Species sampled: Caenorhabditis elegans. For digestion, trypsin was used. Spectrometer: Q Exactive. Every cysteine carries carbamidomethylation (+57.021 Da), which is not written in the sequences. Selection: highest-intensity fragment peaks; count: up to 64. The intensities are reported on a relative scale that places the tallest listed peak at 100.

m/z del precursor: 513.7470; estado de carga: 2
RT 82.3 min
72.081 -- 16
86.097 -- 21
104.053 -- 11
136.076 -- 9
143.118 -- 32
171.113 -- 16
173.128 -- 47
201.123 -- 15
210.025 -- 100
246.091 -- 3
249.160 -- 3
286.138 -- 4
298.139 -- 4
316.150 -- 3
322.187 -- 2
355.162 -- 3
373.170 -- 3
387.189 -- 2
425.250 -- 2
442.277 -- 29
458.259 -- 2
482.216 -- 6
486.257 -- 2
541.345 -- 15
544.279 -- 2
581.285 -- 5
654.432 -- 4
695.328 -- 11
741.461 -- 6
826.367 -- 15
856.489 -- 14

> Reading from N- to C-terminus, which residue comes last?
Residue: arginine (R).

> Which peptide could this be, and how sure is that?
SIMNVCFR
P(correct): 0.99

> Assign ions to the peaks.
immonium V	72.081
immonium L/I	86.097
immonium M	104.053
a2+	173.128
b2+	201.123
y2+	322.187
y3+	482.216
y4+	581.285
y5+	695.328
y6+	826.367
Likely interfering peptide: AVDSLVPIGR, charge 2, m/z 513.80; its peaks: b2+ 171.113, b3+ 286.138, b4+ 373.170, y4+ 442.277, b5+ 486.257, y5+ 541.345, y6+ 654.432, y7+ 741.461, y8+ 856.489